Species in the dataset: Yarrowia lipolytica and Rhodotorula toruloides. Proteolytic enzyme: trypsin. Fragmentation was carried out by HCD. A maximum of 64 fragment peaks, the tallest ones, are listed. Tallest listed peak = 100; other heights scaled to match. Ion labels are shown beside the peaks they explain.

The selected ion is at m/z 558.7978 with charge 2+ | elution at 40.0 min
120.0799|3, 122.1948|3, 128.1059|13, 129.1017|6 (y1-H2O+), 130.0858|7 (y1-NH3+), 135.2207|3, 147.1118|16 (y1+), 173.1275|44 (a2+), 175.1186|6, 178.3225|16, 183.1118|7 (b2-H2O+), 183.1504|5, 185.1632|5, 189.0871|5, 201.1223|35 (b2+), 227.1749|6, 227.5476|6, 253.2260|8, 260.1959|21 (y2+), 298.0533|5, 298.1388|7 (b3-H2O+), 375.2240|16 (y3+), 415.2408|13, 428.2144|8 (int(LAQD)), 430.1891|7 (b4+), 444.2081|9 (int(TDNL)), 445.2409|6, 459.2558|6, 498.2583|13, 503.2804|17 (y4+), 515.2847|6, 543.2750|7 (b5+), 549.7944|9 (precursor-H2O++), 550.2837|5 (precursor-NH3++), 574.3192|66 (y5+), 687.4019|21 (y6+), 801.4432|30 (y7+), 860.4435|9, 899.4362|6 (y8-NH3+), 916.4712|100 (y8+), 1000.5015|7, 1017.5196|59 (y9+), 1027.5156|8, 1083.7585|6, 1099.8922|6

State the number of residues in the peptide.
Peptide length = 10 residues.

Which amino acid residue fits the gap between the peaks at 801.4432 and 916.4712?
The residue mass of aspartate (D) is 115.0269, which matches the gap of 115.0280.

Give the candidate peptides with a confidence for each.
VTDNLAQDIK - very strong

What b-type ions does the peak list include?
b2, b4 and b5.

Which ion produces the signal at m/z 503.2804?
Peak at m/z 503.2804, assigned y4+: the last 4 residues (QDIK), charge 1+.